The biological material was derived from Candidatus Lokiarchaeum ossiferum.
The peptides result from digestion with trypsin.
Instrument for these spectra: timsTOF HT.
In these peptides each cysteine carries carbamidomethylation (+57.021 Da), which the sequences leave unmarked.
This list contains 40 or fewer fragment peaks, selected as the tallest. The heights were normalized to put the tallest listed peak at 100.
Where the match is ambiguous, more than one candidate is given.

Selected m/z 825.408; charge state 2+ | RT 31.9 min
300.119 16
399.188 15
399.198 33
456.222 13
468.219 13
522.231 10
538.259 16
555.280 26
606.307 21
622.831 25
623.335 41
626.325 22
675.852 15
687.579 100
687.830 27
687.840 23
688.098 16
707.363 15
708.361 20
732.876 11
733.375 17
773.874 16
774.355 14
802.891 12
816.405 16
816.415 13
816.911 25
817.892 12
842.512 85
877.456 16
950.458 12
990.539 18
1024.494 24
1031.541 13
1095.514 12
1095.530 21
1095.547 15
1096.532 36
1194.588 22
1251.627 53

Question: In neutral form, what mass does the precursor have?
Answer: 1648.801 Da, the result of (m/z minus 1.00728) times 2.

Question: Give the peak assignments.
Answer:
  606.307 y(6)
  707.363 y(7)
  877.456 y(9)
  1024.494 y(10)
  1095.530 y(11)
  1194.588 y(12)
  1251.627 y(13)
  675.852 y(14)²⁺
  732.876 y(15)²⁺
  399.198 b(4)
  456.222 b(5)
  555.280 b(6)
  626.325 b(7)
  1031.541 y(11)-CH4SO
  538.259 b(6)-NH3
  816.405 parent-H2O²⁺
  816.911 parent-NH3²⁺
  733.375 y(15)²⁺ M+1

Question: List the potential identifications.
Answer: NANVGVAM(+15.99)GITGTDVSK
Confidence in the match: confident, 99%

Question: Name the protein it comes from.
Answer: Potassium-transporting ATPase ATP-binding subunit (NEF87_001576, A0ABY6HPD0), residues 670 to 686.